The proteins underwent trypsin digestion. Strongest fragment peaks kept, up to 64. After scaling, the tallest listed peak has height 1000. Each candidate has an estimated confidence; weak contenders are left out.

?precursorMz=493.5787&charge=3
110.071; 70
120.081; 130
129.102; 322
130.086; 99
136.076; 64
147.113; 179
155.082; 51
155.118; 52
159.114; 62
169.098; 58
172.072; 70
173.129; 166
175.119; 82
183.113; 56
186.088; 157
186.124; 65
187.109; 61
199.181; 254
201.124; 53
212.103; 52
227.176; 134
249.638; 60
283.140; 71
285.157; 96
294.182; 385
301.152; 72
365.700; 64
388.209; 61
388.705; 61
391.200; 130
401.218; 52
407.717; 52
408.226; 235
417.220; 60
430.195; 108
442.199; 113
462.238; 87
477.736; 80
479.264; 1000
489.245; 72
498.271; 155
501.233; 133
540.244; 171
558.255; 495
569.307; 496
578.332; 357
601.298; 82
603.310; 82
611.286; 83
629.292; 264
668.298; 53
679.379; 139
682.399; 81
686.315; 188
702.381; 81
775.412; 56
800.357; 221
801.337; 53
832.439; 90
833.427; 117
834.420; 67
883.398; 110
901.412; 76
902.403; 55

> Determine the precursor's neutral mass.
1477.714 Da, where the mass equals 3 times (m/z − 1.00728).

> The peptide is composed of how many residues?
Its length is 15 residues.

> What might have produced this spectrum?
- KGDEAGAGNTVANFK (high)

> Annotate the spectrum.
m/z 120.081: imm(F)
m/z 129.102: y1-H2O
m/z 130.086: y1-NH3
m/z 147.113: y1
m/z 169.098: b2-NH3
m/z 172.072: GN internal
m/z 173.129: TV-CO internal
m/z 183.113: TV-H2O internal
m/z 186.088: AN internal
m/z 186.124: b2
m/z 201.124: TV internal
m/z 283.140: b3-H2O
m/z 285.157: VAN internal
m/z 294.182: y2
m/z 301.152: b3
m/z 388.209: y7-H2O²⁺
m/z 388.705: y7-NH3²⁺
m/z 391.200: y3-NH3
m/z 408.226: y3
m/z 430.195: b4
m/z 442.199: b10-H2O²⁺
m/z 462.238: y4-NH3
m/z 479.264: y4
m/z 501.233: b5
m/z 540.244: b6-H2O
m/z 558.255: b6
m/z 578.332: y5
m/z 601.298: a7
m/z 611.286: b7-H2O
m/z 629.292: b7
m/z 668.298: b8-H2O
m/z 679.379: y6
m/z 686.315: b8
m/z 775.412: y7-H2O
m/z 800.357: b9
m/z 832.439: y8-H2O
m/z 833.427: y8-NH3
m/z 883.398: b10-H2O
m/z 901.412: b10